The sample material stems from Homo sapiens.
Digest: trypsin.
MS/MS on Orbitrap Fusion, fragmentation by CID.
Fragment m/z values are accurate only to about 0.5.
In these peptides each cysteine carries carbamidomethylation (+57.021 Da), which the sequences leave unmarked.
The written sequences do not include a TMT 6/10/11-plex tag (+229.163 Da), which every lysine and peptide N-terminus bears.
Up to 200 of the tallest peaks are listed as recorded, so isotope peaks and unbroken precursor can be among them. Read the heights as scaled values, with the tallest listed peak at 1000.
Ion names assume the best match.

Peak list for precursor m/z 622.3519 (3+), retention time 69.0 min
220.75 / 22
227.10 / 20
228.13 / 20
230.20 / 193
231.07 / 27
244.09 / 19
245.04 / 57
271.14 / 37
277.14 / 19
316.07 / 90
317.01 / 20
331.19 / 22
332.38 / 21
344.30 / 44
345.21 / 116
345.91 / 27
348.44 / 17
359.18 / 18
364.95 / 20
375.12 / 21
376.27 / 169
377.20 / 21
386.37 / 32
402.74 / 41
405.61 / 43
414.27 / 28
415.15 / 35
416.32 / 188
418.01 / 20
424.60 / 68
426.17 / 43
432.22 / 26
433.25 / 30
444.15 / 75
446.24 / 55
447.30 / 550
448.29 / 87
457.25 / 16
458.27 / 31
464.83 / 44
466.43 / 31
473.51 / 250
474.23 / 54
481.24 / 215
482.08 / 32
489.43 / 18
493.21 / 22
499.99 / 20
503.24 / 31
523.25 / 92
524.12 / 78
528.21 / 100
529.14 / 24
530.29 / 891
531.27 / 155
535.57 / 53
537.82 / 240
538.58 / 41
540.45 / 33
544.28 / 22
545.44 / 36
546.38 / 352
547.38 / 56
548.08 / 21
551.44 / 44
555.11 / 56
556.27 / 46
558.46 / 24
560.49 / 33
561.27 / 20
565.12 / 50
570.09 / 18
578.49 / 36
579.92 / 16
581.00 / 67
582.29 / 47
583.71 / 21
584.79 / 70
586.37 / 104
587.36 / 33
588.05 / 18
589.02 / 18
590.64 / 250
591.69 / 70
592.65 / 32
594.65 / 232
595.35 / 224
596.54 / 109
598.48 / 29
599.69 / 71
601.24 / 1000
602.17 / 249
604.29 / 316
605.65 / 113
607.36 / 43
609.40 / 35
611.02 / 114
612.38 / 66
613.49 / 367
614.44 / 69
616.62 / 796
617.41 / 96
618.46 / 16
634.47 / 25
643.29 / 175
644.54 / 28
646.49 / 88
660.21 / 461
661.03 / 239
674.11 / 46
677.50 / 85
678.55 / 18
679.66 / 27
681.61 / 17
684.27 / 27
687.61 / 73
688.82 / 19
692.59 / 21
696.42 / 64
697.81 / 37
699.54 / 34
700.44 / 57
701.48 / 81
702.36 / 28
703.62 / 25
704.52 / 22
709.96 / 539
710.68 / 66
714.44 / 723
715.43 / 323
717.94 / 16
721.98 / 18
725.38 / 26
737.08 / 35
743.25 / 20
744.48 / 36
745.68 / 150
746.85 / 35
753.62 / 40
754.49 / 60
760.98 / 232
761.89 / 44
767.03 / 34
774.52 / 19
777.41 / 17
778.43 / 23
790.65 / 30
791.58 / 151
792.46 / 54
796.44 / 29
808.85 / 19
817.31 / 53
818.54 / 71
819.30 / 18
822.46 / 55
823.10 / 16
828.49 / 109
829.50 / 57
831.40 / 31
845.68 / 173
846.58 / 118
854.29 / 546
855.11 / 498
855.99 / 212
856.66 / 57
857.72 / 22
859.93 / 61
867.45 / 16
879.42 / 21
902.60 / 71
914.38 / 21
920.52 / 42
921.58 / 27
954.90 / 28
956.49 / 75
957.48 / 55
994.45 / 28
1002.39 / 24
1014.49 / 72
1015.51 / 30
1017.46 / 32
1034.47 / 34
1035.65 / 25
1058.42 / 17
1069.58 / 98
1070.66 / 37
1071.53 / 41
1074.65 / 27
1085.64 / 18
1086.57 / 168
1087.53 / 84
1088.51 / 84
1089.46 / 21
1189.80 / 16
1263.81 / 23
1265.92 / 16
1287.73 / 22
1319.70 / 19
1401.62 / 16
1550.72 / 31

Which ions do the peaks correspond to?
616.62 (precursor-18^3), 447.30 (y2), 709.96 (b8^2), 660.21 (b7^2), 546.38 (y3), 473.51 (b4^2), 537.82 (b5^2), 594.65 (b6^2), 760.98 (y9^2), 416.32 (b3^2), 376.27 (y1), 791.58 (y5), 745.68 (b9^2), 345.21 (b1), 448.29 (y2 M+1), 677.50 (y4), 547.38 (y3 M+1), 792.46 (y5 M+1), 920.52 (y6), 1034.47 (y7), 831.40 (b3), 921.58 (y6 M+1), 1074.65 (b5), 1035.65 (y7 M+1), 377.20 (y1 M+1), 1319.70 (b7), 678.55 (y4 M+1)

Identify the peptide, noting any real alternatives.
1. DKENENMVAK (99%)

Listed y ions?
y1, y2, y3, y4, y5, y6, y7 and y9.

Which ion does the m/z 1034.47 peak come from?
The peak at m/z 1034.47 comes from y7, that is, the last 7 residues (NENMVAK), charge 1+.

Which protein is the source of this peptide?
TATA element modulatory factor (TMF1, P82094), residues 583 to 592.

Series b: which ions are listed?
b1, b3, b4, b5, b6, b7, b8 and b9.